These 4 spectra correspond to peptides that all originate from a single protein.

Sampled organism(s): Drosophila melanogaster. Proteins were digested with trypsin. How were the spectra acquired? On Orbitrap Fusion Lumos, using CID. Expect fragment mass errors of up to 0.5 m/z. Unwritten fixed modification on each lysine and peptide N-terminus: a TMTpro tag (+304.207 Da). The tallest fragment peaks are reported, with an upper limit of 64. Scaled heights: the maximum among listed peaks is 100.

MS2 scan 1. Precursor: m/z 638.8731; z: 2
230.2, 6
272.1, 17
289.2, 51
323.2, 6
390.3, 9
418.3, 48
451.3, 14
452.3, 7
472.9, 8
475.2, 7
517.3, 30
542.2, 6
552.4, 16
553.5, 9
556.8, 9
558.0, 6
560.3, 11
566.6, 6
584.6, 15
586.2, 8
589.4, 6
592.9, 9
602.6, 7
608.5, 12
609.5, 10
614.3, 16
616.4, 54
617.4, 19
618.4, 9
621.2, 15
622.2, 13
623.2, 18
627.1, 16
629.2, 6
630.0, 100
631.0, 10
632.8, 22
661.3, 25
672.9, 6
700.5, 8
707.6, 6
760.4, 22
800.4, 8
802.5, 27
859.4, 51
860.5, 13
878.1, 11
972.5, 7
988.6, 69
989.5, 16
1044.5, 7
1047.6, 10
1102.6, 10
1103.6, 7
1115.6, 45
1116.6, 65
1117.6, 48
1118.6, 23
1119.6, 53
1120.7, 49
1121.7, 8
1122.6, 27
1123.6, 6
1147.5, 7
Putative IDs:
* LVVWGENR | high, 99%
Fragment ions:
| m/z | ion |
|---|---|
| 289.2 | y2 |
| 475.2 | y4 |
| 661.3 | y5 |
| 760.4 | y6 |
| 859.4 | y7 |
| 517.3 | b2 |
| 616.4 | b3 |
| 802.5 | b4 |
| 988.6 | b6 |
| 1102.6 | b7 |
| 272.1 | y2-NH3 |
| 390.3 | a1 |
| 418.3 | b1 or y3 |
| 630.0 | prec-H2O 2+ |
| 617.4 | b3 isotope |
| 860.5 | y7 isotope |
| 989.5 | b6 isotope |
| 1103.6 | b7 isotope |

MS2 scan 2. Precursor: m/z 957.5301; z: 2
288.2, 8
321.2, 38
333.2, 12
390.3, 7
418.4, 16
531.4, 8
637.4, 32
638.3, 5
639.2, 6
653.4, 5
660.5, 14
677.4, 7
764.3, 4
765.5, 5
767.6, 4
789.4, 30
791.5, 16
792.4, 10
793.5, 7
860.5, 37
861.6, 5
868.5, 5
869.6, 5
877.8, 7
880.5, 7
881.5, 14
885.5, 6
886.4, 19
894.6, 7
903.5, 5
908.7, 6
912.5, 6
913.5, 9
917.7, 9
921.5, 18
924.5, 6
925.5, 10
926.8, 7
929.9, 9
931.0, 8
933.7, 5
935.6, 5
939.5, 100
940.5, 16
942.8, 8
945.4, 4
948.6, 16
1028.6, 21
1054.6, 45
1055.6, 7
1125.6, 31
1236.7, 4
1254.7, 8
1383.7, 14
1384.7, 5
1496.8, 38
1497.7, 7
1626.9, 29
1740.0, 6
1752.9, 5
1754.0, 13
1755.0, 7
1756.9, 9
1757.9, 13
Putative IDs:
* IIEEAPAPGLSEDLR | high, 99%
Fragment ions:
| m/z | ion |
|---|---|
| 288.2 | y2 |
| 886.4 | y8 |
| 1054.6 | y10 |
| 1125.6 | y11 |
| 1254.7 | y12 |
| 1383.7 | y13 |
| 1496.8 | y14 |
| 418.4 | b1 |
| 531.4 | b2 |
| 660.5 | b3 |
| 860.5 | b5 |
| 1028.6 | b7 |
| 1626.9 | b13 |
| 1740.0 | b14 |
| 868.5 | y8-H2O |
| 869.6 | y8-NH3 |
| 1236.7 | y12-H2O |
| 939.5 | b6-H2O |
| 390.3 | a1 |
| 789.4 | y7 or b4 |
| 948.6 | prec-H2O 2+ |
| 861.6 | b5 isotope |
| 1055.6 | y10 isotope |
| 1384.7 | y13 isotope |
| 1497.7 | y14 isotope |

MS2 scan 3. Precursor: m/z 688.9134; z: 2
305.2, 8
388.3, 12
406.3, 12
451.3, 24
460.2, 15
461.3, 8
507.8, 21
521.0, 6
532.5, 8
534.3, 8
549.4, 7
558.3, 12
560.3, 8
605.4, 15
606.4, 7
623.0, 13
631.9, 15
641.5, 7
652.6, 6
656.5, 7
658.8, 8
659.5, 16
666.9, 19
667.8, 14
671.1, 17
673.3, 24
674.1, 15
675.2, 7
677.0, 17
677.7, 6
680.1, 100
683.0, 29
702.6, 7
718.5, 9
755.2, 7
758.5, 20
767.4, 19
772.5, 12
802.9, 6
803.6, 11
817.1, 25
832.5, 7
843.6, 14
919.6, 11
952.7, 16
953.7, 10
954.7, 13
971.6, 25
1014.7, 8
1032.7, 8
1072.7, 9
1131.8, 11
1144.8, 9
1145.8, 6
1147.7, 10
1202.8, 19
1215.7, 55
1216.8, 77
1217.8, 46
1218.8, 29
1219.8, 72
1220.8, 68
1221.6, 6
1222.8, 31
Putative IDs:
* TQALNSLVAR | high, 99%
Fragment ions:
| m/z | ion |
|---|---|
| 659.5 | y6 |
| 772.5 | y7 |
| 843.6 | y8 |
| 971.6 | y9 |
| 406.3 | b1 |
| 534.3 | b2 |
| 605.4 | b3 |
| 718.5 | b4 |
| 832.5 | b5 |
| 919.6 | b6 |
| 1032.7 | b7 |
| 1131.8 | b8 |
| 1202.8 | b9 |
| 641.5 | y6-H2O |
| 1014.7 | b7-H2O |
| 680.1 | prec-H2O 2+ |
| 606.4 | b3 isotope |

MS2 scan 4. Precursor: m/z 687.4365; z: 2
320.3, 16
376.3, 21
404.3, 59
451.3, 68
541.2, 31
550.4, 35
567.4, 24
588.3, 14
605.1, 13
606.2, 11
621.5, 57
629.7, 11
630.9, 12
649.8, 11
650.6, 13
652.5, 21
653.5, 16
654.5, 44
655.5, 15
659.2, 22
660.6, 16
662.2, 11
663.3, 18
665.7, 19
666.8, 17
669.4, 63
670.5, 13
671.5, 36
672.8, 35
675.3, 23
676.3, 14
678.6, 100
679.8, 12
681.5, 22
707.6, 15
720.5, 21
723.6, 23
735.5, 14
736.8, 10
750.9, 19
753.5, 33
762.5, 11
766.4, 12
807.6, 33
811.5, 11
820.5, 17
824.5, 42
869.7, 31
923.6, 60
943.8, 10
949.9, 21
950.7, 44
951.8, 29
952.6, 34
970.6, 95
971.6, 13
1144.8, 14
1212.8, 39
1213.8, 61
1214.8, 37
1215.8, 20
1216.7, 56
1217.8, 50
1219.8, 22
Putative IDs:
* VYSVAVK | high, 99%
Fragment ions:
| m/z | ion |
|---|---|
| 451.3 | y1 |
| 550.4 | y2 |
| 621.5 | y3 |
| 720.5 | y4 |
| 807.6 | y5 |
| 970.6 | y6 |
| 404.3 | b1 |
| 567.4 | b2 |
| 654.5 | b3 |
| 753.5 | b4 |
| 824.5 | b5 |
| 923.6 | b6 |
| 735.5 | b4-H2O |
| 376.3 | a1 |
| 678.6 | prec-H2O 2+ |
| 655.5 | b3 isotope |
| 971.6 | y6 isotope |

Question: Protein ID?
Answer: GM14617p (Mccc1, Q9V9T5).

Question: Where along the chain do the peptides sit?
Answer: IIEEAPAPGLSEDLR (263-277), LVVWGENR (416-423), TQALNSLVAR (424-433), VYSVAVK (536-542).

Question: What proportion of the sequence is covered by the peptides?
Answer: Of the 698 residues in the protein, the peptides cover 40, or 6%.